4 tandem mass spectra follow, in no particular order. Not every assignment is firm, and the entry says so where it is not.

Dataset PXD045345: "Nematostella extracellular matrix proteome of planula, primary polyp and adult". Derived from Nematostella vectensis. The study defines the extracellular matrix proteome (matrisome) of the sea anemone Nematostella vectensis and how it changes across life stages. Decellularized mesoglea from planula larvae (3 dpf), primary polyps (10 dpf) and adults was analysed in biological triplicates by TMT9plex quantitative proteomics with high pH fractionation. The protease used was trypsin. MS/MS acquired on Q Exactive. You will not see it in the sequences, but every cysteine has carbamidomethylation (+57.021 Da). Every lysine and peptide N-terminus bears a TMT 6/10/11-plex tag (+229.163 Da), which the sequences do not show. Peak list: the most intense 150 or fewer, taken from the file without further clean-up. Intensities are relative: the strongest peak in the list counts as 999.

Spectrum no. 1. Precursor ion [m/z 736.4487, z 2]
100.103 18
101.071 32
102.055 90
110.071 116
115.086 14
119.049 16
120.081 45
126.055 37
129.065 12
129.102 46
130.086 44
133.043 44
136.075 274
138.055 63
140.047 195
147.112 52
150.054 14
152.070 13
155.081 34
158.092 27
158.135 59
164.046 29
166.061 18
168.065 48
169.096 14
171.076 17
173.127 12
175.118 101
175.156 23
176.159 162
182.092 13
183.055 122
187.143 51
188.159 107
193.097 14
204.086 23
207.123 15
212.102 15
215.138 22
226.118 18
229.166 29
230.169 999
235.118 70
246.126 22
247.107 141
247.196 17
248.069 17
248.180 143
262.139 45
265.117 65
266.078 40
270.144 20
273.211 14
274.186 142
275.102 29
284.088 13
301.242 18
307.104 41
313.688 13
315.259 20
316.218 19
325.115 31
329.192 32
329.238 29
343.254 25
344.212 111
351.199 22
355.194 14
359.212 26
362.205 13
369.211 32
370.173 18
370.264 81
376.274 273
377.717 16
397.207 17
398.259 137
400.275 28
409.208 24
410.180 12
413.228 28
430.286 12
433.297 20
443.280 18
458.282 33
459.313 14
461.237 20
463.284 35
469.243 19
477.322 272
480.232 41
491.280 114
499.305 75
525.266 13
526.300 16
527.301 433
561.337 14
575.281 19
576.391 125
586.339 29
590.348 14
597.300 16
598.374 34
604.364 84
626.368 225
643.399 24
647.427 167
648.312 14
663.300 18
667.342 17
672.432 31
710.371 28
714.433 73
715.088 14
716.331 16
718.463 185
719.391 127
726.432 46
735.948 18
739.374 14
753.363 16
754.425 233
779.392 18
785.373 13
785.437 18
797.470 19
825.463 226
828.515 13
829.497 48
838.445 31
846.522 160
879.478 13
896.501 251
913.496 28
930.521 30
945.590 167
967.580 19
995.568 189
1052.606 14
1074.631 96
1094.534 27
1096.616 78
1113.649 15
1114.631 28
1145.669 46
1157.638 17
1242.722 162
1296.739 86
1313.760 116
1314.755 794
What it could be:
* PAEVQAAVTK 99%
Mods: only the fixed ones
Calculated mass: 1470.8812 Da
Intensity explained: 46%
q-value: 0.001
Observed mass: 1470.883 Da
Residues the ladder does not order: none
Fragment assignments: 101.071 = immonium Q; 102.055 = immonium E; 230.169 = intact tag; 370.264 = a2; 376.274 = y1; 398.259 = b2; 459.313 = y2-H2O; 477.322 = y2; 499.305 = a3; 527.301 = b3; 576.391 = y3; 598.374 = a4; 626.368 = b4; 647.427 = y4; 718.463 = y5; 726.432 = a5; 754.425 = b5; 797.470 = a6; 825.463 = b6; 828.515 = y6-H2O; 829.497 = y6-NH3; 846.522 = y6; 879.478 = b7-NH3; 896.501 = b7; 945.590 = y7; 967.580 = a8; 995.568 = b8; 1074.631 = y8; 1096.616 = b9; 1145.669 = y9

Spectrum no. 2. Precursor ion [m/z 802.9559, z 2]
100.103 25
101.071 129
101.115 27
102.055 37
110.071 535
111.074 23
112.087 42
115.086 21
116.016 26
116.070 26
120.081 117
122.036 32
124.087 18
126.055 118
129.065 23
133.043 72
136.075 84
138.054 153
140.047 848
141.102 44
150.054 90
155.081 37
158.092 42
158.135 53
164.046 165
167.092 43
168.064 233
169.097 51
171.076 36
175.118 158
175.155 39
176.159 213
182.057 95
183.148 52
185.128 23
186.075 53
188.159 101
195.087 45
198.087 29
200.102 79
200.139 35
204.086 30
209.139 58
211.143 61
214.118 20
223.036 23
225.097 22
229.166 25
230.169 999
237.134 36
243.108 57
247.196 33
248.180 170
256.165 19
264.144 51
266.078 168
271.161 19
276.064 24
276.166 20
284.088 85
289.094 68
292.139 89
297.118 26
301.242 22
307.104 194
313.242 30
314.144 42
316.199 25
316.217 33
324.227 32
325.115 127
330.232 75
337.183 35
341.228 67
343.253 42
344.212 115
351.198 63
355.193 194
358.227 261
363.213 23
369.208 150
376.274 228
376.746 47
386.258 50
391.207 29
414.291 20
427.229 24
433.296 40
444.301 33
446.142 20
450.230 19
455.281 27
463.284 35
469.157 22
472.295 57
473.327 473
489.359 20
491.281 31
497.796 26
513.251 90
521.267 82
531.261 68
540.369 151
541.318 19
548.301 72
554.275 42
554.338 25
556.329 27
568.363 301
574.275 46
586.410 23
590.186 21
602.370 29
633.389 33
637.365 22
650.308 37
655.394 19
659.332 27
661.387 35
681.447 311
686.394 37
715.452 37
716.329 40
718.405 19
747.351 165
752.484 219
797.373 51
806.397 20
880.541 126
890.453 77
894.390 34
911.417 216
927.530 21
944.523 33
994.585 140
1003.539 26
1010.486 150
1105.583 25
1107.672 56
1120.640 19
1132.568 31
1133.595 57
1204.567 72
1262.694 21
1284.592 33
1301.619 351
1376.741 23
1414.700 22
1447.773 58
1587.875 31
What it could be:
* NFGIGGDIQ[Deamidated]PK 75%
* anything else 25%
Observed mass: 1603.897 Da
Fragment assignments: 120.081 = immonium F; 230.169 = intact tag; 316.217 = a1; 344.212 = b1; 376.274 = y1; 463.284 = a2; 473.327 = y2; 491.281 = b2; 548.301 = b3; 602.370 = y3; 633.389 = a4; 661.387 = b4; 715.452 = y4; 718.405 = b5; 890.453 = b7; 944.523 = y7; 1003.539 = b8

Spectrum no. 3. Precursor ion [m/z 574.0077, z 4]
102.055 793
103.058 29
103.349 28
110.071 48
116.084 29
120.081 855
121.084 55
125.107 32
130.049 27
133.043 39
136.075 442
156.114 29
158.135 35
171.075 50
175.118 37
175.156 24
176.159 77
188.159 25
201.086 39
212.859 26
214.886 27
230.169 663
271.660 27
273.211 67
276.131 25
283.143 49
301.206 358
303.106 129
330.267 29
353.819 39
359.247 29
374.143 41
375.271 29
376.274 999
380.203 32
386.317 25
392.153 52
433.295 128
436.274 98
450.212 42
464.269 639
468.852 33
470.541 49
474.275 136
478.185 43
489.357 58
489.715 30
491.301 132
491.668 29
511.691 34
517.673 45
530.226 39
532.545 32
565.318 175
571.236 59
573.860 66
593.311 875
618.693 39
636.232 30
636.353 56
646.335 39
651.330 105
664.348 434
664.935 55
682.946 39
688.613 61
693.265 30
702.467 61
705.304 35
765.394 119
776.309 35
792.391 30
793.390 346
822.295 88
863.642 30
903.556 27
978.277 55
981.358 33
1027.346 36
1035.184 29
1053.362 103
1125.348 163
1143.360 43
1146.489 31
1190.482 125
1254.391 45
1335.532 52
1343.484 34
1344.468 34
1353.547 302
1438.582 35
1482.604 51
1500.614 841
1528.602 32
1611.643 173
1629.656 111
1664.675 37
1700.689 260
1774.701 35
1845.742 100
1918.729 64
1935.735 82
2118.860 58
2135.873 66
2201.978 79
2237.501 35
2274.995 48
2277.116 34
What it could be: unidentified
Observed mass: 2292.002 Da

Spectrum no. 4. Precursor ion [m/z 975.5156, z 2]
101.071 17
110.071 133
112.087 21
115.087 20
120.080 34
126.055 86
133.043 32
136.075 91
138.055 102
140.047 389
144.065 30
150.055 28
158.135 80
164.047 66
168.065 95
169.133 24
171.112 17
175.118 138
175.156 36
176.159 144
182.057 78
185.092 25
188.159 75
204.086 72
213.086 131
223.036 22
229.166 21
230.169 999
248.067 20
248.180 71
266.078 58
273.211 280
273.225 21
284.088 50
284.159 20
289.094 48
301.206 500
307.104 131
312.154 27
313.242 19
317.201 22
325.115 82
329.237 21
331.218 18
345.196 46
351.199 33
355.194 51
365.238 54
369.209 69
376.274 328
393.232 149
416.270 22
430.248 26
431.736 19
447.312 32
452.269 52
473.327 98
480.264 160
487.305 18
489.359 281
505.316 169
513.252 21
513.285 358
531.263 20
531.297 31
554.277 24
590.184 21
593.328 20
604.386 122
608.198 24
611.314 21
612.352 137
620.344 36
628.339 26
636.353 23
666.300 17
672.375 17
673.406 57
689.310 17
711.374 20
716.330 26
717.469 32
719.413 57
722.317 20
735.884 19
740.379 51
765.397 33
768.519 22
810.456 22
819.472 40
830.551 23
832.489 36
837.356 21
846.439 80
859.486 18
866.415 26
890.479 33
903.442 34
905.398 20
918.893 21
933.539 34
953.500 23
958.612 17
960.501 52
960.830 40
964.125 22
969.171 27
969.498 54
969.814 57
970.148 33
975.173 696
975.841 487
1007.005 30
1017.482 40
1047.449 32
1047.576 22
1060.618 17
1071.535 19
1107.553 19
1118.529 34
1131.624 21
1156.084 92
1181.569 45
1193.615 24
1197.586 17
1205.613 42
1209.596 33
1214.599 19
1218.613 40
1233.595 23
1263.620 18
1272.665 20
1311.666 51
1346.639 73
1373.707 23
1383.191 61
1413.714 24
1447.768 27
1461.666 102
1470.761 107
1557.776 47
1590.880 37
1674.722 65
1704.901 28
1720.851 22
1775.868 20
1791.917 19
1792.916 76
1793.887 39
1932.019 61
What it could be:
* YSPYYNTIDDLK 99%
Mods: only the fixed ones
Calculated mass: 1949.0188 Da
Intensity explained: 27%
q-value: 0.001
Observed mass: 1949.017 Da
Residues the ladder does not order: none
Fragment assignments: 136.075 = immonium Y; 230.169 = intact tag; 365.238 = a1; 376.274 = y1; 393.232 = b1; 452.269 = a2; 480.264 = b2; 489.359 = y2; 604.386 = y3; 719.413 = y4; 735.884 = y10++; 740.379 = b4; 832.489 = y5; 903.442 = b5; 933.539 = y6; 1017.482 = b6; 1047.576 = y7; 1118.529 = b7; 1193.615 = y8-NH3; 1214.599 = b8-NH3; 1346.639 = b9; 1373.707 = y9; 1461.666 = b10; 1470.761 = y10